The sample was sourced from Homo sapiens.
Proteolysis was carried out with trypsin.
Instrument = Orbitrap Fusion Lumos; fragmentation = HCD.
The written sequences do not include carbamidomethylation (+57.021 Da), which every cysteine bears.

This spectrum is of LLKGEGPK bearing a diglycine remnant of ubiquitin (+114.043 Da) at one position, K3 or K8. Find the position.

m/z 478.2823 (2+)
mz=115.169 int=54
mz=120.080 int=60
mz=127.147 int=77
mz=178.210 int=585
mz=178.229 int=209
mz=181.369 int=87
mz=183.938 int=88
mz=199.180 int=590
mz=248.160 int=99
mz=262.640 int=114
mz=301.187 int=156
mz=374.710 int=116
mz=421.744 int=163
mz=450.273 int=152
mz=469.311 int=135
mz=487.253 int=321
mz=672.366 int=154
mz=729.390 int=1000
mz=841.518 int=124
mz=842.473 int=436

Ion(s) y(3) at 301.187, b(3) at 469.311 and y(5) at 487.253: match for K3, no match for K8. The site is K3: LLK(gg)GEGPK.

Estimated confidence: high
Assigned peaks:
729.390: y(6)
199.180: a(2)
842.473: y(7)
487.253: y(5)
421.744: y(7)(2+)
301.187: y(3)
469.311: b(3)